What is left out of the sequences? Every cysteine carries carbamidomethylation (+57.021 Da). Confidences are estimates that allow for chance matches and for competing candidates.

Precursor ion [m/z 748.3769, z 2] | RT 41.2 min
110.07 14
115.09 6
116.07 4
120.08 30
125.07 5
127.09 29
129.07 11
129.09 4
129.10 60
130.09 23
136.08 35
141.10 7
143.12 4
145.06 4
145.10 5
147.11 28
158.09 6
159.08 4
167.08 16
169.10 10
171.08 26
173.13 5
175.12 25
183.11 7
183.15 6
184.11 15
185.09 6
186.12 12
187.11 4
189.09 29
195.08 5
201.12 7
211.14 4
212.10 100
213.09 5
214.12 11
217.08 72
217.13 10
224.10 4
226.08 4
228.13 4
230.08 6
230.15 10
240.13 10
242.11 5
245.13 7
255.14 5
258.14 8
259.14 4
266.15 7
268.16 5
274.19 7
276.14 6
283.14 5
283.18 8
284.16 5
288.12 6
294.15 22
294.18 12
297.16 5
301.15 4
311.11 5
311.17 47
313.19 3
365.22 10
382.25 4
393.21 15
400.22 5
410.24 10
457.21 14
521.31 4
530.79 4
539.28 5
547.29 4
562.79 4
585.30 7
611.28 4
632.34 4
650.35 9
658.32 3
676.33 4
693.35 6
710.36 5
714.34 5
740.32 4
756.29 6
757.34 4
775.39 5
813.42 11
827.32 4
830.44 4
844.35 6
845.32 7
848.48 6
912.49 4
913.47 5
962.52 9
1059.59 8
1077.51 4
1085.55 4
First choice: unidentified
Neutral mass: 1494.739 Da

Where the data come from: The digest was prepared with trypsin. Tandem mass spectra were obtained by HCD.